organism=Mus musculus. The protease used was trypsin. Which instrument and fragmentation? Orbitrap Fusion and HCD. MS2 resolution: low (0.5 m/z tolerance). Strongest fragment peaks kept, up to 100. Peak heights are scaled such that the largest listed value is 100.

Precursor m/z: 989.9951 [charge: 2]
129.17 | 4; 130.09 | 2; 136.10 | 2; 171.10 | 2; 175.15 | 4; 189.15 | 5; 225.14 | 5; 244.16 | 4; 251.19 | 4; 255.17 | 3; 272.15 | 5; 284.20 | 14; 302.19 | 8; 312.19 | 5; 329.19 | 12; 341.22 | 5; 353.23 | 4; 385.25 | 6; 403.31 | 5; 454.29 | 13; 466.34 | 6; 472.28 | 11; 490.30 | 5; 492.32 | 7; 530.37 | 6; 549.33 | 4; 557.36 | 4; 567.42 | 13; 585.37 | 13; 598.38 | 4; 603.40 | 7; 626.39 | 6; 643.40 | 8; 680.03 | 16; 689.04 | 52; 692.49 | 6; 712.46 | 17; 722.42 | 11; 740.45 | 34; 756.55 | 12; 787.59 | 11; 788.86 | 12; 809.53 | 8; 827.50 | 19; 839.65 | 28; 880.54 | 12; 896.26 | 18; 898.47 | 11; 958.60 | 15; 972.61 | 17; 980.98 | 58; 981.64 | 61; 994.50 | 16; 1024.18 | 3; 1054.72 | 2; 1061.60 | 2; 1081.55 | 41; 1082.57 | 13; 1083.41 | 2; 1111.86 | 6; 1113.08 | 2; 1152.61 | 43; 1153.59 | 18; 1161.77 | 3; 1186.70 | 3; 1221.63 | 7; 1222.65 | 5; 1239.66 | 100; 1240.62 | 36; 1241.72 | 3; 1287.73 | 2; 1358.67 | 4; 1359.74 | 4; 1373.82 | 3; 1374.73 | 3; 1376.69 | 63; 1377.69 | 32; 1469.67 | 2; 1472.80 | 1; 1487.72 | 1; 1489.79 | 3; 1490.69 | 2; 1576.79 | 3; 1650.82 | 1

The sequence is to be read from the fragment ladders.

Precursor record: m/z 989.9951 | charge 2+ | neutral mass 1977.976 Da.

From a start of water plus a proton (19.018), the y ions read from the C-terminal end:
y1 175.15: +156.13 = R
y2 272.15: +97.00 = P
y3 329.19: +57.04 = G
y4 492.32: +163.13 = Y
y6 692.49: +200.17 = maybe A + E, or C + P, or L/I + S, or T + V; order not shown
y(n) 994.50: +302.01 = unidentified residues
y(n) 1081.55: +87.05 = S
y(n) 1152.61: +71.06 = A
y(n) 1239.66: +87.05 = S
y(n) 1376.69: +137.03 = H
y(n) 1489.79: +113.10 = L/I
y(n) 1576.79: +87.00 = S
The last y ion falls 402.19 short of MH+, which corresponds to unidentified residues

b fragments, read from the N-terminus, starting with one proton (1.007):
b2 189.15: +188.14 = maybe G + M, or S + T; order not shown
b3 302.19: +113.04 = L/I
b4 403.31: +101.12 = T
b5 490.30: +86.99 = S
b6 603.40: +113.10 = L/I
b7 740.45: +137.05 = H
b8 827.50: +87.05 = S
b9 898.47: +70.97 = A
b(n) 1186.70: +288.23 = unidentified residues
b(n) 1287.73: +101.03 = T
b(n) 1374.73: +87.00 = S
b(n) 1487.72: +112.99 = L/I
b(n) 1650.82: +163.10 = Y
Last b ion to MH+ minus water: 310.15 = maybe F + Y, or M(+15.99) + Y; order not shown

Given the precursor mass, the b ion at 1186.70 and the y ion at 994.50 break bonds that are 201.21 apart: maybe N + S; order not shown

Putting the steps together: [gap 188.14]LTSLHSAS[gap 201.21]TSLYGPR. This is not a full sequence. Any L could be I.

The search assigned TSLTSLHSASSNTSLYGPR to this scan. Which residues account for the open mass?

TS weighs 188.080, for the gap of 188.14.
SN weighs 201.075, for the gap of 201.21.
The peptide's calculated mass is 1977.976 Da.

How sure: 0.99
Ion assignments: Imm-Y 136.10, b2-18 171.10, y1 175.15, b2 189.15, y2-17 255.17, y2 272.15, b3-18 284.20, b3 302.19, y3-17 312.19, y3 329.19, b4-18 385.25, b4 403.31, b5-18 472.28, b5 490.30, y4 492.32, b6-18 585.37, b6 603.40, y13-18^2+ 680.03, y13^2+ 689.04, y6 692.49, a7 712.46, b7-18 722.42, b7 740.45, y15^2+ 788.86, b8-18 809.53, b8 827.50, y16^2+ 839.65, b9-18 880.54, y17^2+ 896.26, b9 898.47, prec-18^2+ 980.98, y9 994.50, y10 1081.55, y10 isotope 1082.57, y11 1152.61, y11 isotope 1153.59, b12 1186.70, y12-18 1221.63, y12 1239.66, y12 isotope 1240.62, b13 1287.73, y13-18 1358.67, y13-17 1359.74, b14 1374.73, y13 1376.69, y13 isotope 1377.69, b15-18 1469.67, y14-17 1472.80, b15 1487.72, y14 1489.79, y14 isotope 1490.69, y15 1576.79, b16 1650.82